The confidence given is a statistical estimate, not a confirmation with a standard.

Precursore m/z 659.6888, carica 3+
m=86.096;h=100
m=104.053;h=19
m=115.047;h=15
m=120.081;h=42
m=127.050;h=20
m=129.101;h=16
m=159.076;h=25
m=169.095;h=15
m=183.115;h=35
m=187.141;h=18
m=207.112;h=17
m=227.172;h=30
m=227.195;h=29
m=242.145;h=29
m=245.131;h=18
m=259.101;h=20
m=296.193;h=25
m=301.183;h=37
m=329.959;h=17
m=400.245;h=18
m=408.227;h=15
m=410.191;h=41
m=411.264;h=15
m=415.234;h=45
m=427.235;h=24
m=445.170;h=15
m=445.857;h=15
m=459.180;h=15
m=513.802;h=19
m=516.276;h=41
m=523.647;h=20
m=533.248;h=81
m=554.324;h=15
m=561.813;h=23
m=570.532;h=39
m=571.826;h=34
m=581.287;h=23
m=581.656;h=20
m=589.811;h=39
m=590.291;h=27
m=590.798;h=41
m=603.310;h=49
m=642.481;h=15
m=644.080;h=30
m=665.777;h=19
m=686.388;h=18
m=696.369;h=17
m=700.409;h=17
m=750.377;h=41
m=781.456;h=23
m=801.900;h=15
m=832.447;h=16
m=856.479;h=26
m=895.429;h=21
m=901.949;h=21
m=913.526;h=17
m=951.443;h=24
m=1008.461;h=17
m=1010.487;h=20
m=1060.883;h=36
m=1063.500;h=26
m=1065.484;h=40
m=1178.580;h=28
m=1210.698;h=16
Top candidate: LTVIQMLLGGGGSFSTGGPGK (prob. 99%)
Mods: none
Elemental formula: C87H145N23O27S
Calculated mass: 1976.0401 Da
Matched intensity: 41%
Bonds covered: 10 of 20
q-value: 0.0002
Precursor neutral mass: 1976.045 Da
Stretches of unproven order: L1-M6, G11-S13, P19-K21
Peak identities: imm(L/I) 86.10, imm(M) 104.05, imm(F) 120.08, y1-H2O 129.10, a2 187.14, int. GGGS 259.10, b3-H2O 296.19, y3 301.18, y5 415.23, y6 516.28, y13²⁺ 533.25, y14-NH3²⁺ 581.29, y7 603.31, b6 686.39, y8 750.38, b7-H2O 781.46, y11 951.44, y12 1008.46, y13 1065.48, y14 1178.58

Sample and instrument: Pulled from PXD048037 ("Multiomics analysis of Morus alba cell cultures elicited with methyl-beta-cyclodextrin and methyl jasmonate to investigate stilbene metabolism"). This sample is of Morus alba origin. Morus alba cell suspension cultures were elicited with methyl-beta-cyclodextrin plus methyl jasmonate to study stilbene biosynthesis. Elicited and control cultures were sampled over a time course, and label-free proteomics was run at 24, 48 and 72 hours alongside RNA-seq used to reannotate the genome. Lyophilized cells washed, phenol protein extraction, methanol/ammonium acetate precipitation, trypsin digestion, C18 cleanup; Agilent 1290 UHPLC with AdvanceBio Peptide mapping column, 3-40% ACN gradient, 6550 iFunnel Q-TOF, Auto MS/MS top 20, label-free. Recorded for this sample: material: suspension culture cells; extract: total protein, phenol extraction, tryptic digest; treatment: control (unelicited); time: 24 h. Proteins were proteolysed with trypsin. Acquisition: CID on 6550 iFunnel Q-TOF LC/MS.